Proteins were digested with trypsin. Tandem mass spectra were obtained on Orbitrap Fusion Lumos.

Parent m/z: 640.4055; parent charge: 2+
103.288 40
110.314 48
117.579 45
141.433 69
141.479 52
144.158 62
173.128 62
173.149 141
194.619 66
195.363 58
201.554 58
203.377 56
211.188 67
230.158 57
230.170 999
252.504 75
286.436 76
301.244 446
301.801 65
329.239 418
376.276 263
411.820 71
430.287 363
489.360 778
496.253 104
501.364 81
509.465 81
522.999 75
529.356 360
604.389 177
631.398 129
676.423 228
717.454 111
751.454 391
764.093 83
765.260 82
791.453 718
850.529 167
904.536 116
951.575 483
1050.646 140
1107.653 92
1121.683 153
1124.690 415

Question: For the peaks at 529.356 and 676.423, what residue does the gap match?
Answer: A difference of 147.067 is observed; it matches phenylalanine (F), residue mass 147.068.

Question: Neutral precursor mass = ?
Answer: 1278.796 Da, i.e. (m/z − 1.00728) × 2.

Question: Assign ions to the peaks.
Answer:
376.276 → y(1)
489.360 → y(2)
604.389 → y(3)
751.454 → y(4)
850.529 → y(5)
951.575 → y(6)
329.239 → b(1)
430.287 → b(2)
529.356 → b(3)
676.423 → b(4)
791.453 → b(5)
904.536 → b(6)
301.244 → a(1)
501.364 → a(3)
631.398 → precursor-H2O^2
230.170 → whole tag

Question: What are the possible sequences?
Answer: (tmt)-VTVFDLK(tmt)
Match confidence: 0.99
Alternative assignments: none in contention

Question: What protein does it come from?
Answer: Periodic tryptophan protein 2 homolog (PWP2, A0A8C0SMJ3), residues 37 to 43; the same sequence is also encoded elsewhere (other genes: 4).

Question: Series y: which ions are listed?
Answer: y1, y2, y3, y4, y5 and y6.